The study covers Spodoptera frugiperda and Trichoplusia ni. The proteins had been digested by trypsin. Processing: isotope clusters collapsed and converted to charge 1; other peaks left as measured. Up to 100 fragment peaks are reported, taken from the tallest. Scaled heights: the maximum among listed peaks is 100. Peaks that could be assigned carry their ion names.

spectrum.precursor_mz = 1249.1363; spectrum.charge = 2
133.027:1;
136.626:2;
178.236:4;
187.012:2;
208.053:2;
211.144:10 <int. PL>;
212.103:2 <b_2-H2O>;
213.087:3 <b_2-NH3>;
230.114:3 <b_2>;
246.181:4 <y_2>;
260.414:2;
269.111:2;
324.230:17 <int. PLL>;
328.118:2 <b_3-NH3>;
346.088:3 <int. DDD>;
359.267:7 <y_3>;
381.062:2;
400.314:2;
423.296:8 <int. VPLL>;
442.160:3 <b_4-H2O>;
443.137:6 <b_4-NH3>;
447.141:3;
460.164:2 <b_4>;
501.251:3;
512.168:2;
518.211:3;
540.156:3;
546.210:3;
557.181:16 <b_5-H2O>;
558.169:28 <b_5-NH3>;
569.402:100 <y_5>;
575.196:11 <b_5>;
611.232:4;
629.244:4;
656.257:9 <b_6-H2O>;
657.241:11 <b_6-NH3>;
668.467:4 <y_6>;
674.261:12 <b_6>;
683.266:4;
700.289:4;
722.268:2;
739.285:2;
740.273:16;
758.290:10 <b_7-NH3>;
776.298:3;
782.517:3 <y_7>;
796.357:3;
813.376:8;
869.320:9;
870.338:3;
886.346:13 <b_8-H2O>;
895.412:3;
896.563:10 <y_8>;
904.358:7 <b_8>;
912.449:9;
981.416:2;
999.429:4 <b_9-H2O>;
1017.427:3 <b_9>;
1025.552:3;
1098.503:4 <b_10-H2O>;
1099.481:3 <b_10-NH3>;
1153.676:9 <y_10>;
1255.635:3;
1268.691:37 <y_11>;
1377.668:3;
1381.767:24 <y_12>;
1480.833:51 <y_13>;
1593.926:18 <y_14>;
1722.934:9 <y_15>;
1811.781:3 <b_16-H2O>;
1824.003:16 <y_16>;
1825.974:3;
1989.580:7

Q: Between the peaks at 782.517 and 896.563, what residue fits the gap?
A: A gap of 114.046 fits asparagine (N), residue mass 114.043.

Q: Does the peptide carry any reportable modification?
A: None.

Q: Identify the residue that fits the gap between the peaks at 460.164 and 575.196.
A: Gap 115.032: aspartate (D), residue mass 115.027.

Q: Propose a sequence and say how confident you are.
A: QTDDDVTEIVIDEQNNVPLLVK (0.99)

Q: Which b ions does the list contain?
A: b2, b4, b5, b6, b8 and b9.

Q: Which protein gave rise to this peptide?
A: Sodium-independent sulfate anion transporter-like (LOC113491917, A0A7E5V9G2, Trichoplusia ni), residues 598 to 619.

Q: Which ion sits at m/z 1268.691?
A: The ion y_11 accounts for m/z 1268.691: the last 11 residues (DEQNNVPLLVK), charge 1+.

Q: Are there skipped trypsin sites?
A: No missed sites.